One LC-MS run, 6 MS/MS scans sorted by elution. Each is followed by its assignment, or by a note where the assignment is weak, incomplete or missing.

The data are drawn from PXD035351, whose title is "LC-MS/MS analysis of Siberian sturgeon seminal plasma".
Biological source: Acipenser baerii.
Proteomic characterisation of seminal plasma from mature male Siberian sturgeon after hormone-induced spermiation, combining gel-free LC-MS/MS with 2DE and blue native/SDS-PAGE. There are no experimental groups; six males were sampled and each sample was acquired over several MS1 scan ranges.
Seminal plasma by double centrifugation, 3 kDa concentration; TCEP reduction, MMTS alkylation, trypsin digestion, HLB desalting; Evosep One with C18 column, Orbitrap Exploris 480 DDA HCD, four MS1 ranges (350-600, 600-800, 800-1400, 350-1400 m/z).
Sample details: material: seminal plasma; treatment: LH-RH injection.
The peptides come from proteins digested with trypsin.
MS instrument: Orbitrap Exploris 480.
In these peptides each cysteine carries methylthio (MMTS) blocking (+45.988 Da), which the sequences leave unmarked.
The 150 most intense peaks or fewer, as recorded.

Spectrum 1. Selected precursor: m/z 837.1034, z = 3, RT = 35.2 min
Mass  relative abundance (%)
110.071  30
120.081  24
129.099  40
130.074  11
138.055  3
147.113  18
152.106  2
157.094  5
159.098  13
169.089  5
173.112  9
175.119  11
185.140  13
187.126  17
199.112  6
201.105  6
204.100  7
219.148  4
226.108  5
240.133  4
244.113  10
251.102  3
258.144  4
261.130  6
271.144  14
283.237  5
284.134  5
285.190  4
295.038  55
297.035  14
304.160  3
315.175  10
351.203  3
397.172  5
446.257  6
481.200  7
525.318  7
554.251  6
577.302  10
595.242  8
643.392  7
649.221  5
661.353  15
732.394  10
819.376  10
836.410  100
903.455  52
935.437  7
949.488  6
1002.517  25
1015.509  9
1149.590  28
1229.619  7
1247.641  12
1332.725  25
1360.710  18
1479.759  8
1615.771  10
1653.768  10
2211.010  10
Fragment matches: y1 +K = 147.113; y4 +GLE = 446.257; y7 +GGT = 661.353; y8 +A = 732.394; y10 +GN = 903.455; y11 +V = 1002.517; y12 +F = 1149.590; b3 +ASR = 315.175; b5 +PL = 525.318; b12 = 1247.641; b13 +I = 1360.710; y2-H2O = 258.144; b12-H2O = 1229.619; a13 = 1332.725; imm. F = 120.081
Peptide: ASRPLKFESSSGIFVGNAGGTGLEK
Confidence: 90%
Theoretical neutral mass: 2508.2973 Da
Precursor error: -3.5 ppm
Share of listed intensity explained: 33%
Cleavages seen: 10 of 24
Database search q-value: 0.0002
Protein: Collagen alpha-1(XV) chain-like isoform X1 (COL15A1, A0AAD8GG56)

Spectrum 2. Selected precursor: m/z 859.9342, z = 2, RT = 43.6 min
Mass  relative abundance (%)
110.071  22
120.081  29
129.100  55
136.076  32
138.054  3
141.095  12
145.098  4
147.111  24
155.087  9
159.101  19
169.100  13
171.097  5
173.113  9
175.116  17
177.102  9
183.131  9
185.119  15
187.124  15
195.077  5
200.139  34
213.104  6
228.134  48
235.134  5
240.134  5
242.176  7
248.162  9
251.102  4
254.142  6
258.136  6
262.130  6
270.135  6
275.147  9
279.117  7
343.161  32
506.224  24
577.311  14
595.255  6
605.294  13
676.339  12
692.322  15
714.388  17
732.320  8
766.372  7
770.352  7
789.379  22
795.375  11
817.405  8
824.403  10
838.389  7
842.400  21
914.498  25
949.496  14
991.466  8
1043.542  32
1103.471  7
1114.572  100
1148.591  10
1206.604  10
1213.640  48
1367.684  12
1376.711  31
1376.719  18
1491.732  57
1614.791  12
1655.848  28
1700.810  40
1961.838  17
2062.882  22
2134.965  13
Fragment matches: y1 +K = 147.111; y2 +T = 248.162; y5 +ETV = 577.311; y6 +H = 714.388; y8 +SI = 914.498; y9 +E = 1043.542; y10 +A = 1114.572; y11 +V = 1213.640; y12 +Y = 1376.711; y13 +D = 1491.732; b2 +NL = 228.134; b3 +D = 343.161; b4 +Y = 506.224; b5 +V = 605.294; b6 +A = 676.339; a2 = 200.139; imm. H = 110.071; imm. Y = 136.076
Peptide: NLDYVAESIHETVTK
Confidence: 99%
Theoretical neutral mass: 1717.8523 Da
Precursor error: +0.9 ppm
Share of listed intensity explained: 48%
Cleavages seen: 10 of 14
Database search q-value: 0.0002

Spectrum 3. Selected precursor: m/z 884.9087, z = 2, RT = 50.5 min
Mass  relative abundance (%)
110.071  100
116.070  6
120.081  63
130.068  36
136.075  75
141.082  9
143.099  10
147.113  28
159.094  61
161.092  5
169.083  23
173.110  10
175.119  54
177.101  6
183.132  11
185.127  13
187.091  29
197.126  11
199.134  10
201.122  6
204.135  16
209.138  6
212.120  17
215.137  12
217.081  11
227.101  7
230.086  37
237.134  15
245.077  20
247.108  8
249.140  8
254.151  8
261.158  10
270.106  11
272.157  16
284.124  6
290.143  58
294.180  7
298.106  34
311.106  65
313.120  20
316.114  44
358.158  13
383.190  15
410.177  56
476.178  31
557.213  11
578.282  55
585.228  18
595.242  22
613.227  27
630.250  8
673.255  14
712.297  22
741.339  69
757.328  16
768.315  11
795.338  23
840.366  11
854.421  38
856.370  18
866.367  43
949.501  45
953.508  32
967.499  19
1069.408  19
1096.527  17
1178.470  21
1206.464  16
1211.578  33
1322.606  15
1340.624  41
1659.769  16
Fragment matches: y1 +K = 147.113; y2 +G = 204.135; y6 = 578.282; y7 +Y = 741.339; y8 +L = 854.421; y9 +L = 967.499; y11 +DE = 1211.578; y12 +E = 1340.624; b3 +EGE = 316.114; b6 +IED = 673.255; y9-H2O = 949.501; y12-H2O = 1322.606; b3-H2O = 298.106; int IED = 358.158; imm. Y = 136.075
Peptide: EGEIEDELLYGTTDGK
Confidence: 99%
Theoretical neutral mass: 1767.8051 Da
Precursor error: -1.2 ppm
Share of listed intensity explained: 30%
Cleavages seen: 10 of 15
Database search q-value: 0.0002

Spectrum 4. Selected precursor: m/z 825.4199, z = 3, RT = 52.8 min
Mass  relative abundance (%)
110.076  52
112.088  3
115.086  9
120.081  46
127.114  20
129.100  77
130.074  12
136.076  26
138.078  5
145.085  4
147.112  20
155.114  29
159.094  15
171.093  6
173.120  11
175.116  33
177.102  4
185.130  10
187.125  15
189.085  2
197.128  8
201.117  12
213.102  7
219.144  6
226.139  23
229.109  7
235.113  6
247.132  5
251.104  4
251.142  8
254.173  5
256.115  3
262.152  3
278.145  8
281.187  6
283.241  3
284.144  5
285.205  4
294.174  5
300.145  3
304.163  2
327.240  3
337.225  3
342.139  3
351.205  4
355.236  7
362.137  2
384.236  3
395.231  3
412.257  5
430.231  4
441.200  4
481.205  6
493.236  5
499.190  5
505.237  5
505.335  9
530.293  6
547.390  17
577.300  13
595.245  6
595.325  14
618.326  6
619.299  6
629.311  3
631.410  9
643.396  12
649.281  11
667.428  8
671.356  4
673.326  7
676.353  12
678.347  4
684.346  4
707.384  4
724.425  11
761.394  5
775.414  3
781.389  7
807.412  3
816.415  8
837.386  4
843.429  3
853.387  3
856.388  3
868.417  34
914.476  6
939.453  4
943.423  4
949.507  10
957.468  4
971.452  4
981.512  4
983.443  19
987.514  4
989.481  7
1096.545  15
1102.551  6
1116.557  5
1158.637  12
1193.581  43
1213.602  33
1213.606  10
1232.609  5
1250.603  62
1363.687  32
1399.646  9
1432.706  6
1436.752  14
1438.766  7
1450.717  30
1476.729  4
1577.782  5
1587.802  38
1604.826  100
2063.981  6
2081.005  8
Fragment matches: y1 +R = 175.116; y4 +NTD = 505.237; y5 +I = 618.326; y6 +Y = 781.389; y7 +S = 868.417; y8 +D = 983.443; y10 +PL = 1193.581; y11 +G = 1250.603; y12 +L = 1363.687; y13 +S = 1450.717; y13-H2O = 1432.706; imm. R-NH3 = 112.088; imm. Y = 136.076
Peptide: [Acetyl]-GNAYLHPTKSLGPLDSYINTDR
Confidence: 75%
Could also be: GNAYLHPTK[Acetyl]SLGPLDSYINTDR (prob. 25%)
Protein: Uncharacterized protein (EOD39_20582, A0A444UV08)

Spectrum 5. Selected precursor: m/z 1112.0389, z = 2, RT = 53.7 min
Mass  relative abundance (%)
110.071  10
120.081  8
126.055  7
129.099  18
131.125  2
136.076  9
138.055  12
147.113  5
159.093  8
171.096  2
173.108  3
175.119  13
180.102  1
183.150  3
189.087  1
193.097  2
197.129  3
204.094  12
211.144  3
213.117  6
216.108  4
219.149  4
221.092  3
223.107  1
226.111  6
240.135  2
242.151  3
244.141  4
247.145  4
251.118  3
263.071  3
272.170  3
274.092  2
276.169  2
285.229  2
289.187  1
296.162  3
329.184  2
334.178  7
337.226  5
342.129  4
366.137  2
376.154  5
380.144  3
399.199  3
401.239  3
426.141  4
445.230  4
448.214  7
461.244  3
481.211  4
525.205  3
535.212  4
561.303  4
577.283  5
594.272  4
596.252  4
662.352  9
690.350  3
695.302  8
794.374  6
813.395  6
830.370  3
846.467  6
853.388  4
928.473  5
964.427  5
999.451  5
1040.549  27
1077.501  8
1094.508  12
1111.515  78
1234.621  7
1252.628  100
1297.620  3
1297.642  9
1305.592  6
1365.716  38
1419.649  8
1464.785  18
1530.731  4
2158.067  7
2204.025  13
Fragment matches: y1 +R = 175.119; y4 +GSE = 448.214; y5 +L = 561.303; y6 +T = 662.352; y8 +AI = 846.467; y10 +GH = 1040.549; y12 +PD = 1252.628; y13 +L = 1365.716; y14 +V = 1464.785; b2 +GY = 221.092; b3 +L = 334.178; b4 +M[Oxidation] = 481.211; y12-H2O = 1234.621; b6-CH4SO = 695.302; b7-CH4SO = 794.374; a2 = 193.097; int LP-CO = 183.150; int LP = 211.144; int M[Oxidation]D = 263.071; int LM[Oxidation]D = 376.154; int M[Oxidation]DYV = 525.205; imm. H = 110.071; imm. Y = 136.076
Peptide: GYLM[Oxidation]DYVLPDGHAITLGSER
Confidence: 99%
Theoretical neutral mass: 2222.0678 Da
Precursor error: -2.0 ppm
Share of listed intensity explained: 45%
Cleavages seen: 12 of 19
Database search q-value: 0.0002
Protein: Actin-3-like (ACT1, A0AAD8CV66)

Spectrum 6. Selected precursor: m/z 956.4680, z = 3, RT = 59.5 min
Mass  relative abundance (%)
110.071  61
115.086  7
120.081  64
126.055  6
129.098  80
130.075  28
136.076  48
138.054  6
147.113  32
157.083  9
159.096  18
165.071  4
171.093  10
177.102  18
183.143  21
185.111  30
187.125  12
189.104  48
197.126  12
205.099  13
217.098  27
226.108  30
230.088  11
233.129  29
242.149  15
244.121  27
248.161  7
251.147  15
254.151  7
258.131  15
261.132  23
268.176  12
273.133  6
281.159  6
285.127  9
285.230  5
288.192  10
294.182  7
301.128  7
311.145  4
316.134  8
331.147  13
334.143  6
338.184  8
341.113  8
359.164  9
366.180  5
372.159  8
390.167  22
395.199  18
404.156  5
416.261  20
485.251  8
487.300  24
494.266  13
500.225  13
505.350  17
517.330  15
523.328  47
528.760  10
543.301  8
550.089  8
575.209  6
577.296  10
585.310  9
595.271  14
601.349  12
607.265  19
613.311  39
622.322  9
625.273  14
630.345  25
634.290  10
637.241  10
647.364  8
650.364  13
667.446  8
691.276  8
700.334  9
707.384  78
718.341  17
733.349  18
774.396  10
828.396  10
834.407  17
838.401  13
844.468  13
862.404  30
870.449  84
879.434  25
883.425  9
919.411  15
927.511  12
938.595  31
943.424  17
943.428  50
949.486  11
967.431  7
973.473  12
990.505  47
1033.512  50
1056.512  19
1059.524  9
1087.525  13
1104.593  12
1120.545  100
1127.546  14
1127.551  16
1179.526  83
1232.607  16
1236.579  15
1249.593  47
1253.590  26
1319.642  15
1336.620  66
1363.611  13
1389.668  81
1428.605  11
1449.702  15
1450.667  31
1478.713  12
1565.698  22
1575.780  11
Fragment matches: y5 = 634.290; y6 +V = 733.349; y8 +AD = 919.411; y10 +PY = 1179.526; y12 +PI = 1389.668; b8 = 862.404; b9 +K = 990.505; b13 = 1478.713; b14 +P = 1575.780; y19-H2O++ = 1087.525; b2-NH3++ = 120.081; b3-H2O++ = 177.102; b9-NH3 = 973.473; b11-H2O = 1232.607; b19-NH3++ = 1059.524; a8 = 834.407; int RDS = 359.164; int PYE = 390.167; imm. Y = 136.076
Peptide: VRDSMSSVKPYEVPIPYADVVNPCR
Confidence: 90%
Theoretical neutral mass: 2866.3816 Da
Precursor error: +0.2 ppm
Share of listed intensity explained: 21%
Cleavages seen: 8 of 24
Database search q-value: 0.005
Protein: Dipeptidase (EOD39_3077, A0A444TWH6)